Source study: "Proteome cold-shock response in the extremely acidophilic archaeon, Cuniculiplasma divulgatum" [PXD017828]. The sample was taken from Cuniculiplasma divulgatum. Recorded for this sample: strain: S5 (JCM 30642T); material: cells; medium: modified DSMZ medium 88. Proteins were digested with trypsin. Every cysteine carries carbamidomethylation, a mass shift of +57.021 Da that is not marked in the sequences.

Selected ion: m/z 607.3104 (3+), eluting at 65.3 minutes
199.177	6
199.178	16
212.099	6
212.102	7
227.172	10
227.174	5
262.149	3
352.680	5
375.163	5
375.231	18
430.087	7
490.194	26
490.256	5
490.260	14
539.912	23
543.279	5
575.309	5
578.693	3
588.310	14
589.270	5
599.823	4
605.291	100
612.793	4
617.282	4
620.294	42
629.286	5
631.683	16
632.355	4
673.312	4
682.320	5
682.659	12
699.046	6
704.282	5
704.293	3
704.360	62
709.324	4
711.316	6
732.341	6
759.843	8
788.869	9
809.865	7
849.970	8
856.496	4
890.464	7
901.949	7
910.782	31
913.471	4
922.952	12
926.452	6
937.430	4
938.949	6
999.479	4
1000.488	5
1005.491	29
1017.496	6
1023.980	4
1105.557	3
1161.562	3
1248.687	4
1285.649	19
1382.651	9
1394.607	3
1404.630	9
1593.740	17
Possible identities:
1. ILPNYDVDSVVDDISR (prob. 99%)
Mods: none
Precursor mass error: +5.2 ppm
Cleavages seen: 10 of 15
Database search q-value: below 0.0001
Protein: Succinyl-diaminopimelate desuccinylase (CPM_0812, A0A1N5U5H6)
Position in protein: 277-292
Taxon: Cuniculiplasma divulgatum
Residues the ladder does not order: P3-N4, Y5-V7, S15-R16
Interpreted peaks:
  199.18 a2
  212.10 internal PN
  227.17 b2
  262.15 y2
  352.68 y6++
  375.23 y3
  490.19 internal PNYD
  490.26 y4
  605.29 y5
  704.29 internal PNYDVD
  704.36 y6
  788.87 y14-NH3++
  890.46 y8
  999.48 b9-H2O
  1005.49 y9
  1017.50 b9
  1382.65 y12
  1593.74 y14